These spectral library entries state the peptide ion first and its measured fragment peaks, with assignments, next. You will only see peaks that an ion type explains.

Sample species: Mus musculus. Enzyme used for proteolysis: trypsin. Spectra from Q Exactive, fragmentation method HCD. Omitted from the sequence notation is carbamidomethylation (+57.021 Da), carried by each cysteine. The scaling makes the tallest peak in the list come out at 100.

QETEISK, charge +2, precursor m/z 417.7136
mz 60.045 intensity 9 immonium S
mz 74.060 intensity 51 immonium T
mz 84.045 intensity 64 immonium E-H2O
mz 84.081 intensity 49 immonium K-NH3
mz 86.097 intensity 62 immonium L/I
mz 101.071 intensity 21 a1
mz 101.108 intensity 7 immonium K
mz 102.055 intensity 51 immonium E
mz 129.102 intensity 77 y1-H2O
mz 130.087 intensity 52 y1-NH3
mz 147.113 intensity 100 y1
mz 216.135 intensity 15 y2-H2O
mz 230.114 intensity 6 a2
mz 234.145 intensity 83 y2
mz 240.098 intensity 11 b2-H2O
mz 241.082 intensity 18 b2-NH3
mz 341.148 intensity 4 b3-H2O
mz 342.130 intensity 14 b3-NH3
mz 344.184 intensity 5 int. TEI
mz 347.230 intensity 25 y3
mz 408.709 intensity 55 p-H2O^2+
mz 458.259 intensity 6 y4-H2O
mz 470.188 intensity 17 b4-H2O
mz 577.320 intensity 24 y5
mz 583.276 intensity 7 b5-H2O
Match probability: 99%

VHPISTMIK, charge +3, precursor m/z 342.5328
mz 72.081 intensity 100 immonium V
mz 74.060 intensity 29 y1^2+
mz 84.081 intensity 26 immonium K-NH3
mz 86.097 intensity 42 immonium L/I
mz 101.108 intensity 2 immonium K
mz 104.053 intensity 22 immonium M
mz 110.071 intensity 28 immonium H
mz 129.102 intensity 29 y1-H2O
mz 130.086 intensity 23 y1-NH3
mz 147.113 intensity 51 y1
mz 161.092 intensity 1 int. ST-CO
mz 171.076 intensity 1 int. ST-H2O
mz 189.087 intensity 1 int. ST
mz 196.122 intensity 2 y3^2+
mz 201.123 intensity 2 int. IS
mz 205.100 intensity 7 int. TM-CO
mz 209.141 intensity 7 a2
mz 215.084 intensity 1 int. TM-H2O
mz 217.137 intensity 13 int. MI-CO
mz 233.096 intensity 9 int. TM
mz 235.119 intensity 9 int. HP
mz 237.135 intensity 64 b2
mz 242.187 intensity 4 y2-H2O
mz 245.132 intensity 2 int. MI
mz 246.645 intensity 2 y4^2+
mz 260.197 intensity 27 y2
mz 280.165 intensity 4 int. PIS-H2O
mz 298.175 intensity 4 int. PIS
mz 302.117 intensity 4 int. STM-H2O
mz 316.180 intensity 1 b3-H2O
mz 320.127 intensity 2 int. STM
mz 334.188 intensity 5 b3
mz 348.202 intensity 1 int. HPI
mz 391.237 intensity 11 y3
mz 419.276 intensity 2 a4
mz 447.273 intensity 7 b4
mz 474.274 intensity 2 y4-H2O
mz 492.284 intensity 8 y4
mz 516.294 intensity 5 b5-H2O
mz 534.304 intensity 2 b5
mz 561.304 intensity 1 y5-H2O
mz 579.317 intensity 4 y5
mz 617.335 intensity 1 b6-H2O
Match probability: 99%